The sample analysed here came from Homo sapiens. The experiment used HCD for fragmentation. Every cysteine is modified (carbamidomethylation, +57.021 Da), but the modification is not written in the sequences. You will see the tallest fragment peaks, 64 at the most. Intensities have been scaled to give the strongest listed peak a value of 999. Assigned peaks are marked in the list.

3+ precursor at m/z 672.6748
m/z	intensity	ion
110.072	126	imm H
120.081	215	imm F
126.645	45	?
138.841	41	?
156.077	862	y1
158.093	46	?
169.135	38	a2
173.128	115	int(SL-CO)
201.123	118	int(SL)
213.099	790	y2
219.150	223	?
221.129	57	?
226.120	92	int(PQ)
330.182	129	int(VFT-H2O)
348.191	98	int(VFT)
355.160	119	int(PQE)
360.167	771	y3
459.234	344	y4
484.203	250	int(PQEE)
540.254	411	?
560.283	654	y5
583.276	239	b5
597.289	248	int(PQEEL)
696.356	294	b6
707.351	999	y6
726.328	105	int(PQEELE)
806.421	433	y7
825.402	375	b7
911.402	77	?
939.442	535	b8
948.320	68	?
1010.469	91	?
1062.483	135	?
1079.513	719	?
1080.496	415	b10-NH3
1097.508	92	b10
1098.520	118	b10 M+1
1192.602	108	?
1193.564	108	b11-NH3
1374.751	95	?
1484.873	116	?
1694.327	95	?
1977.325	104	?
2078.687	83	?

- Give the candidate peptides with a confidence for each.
  VPQEELENASLVFTVFGH (confidence 99%)

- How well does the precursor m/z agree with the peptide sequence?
  Expected m/z 672.6739; deviation +1.3 ppm.

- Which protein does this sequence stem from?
  Synaptotagmin-17 (SYT17, Q9BSW7), residues 396 to 413.

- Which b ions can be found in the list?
  b5, b6, b7, b8 and b10.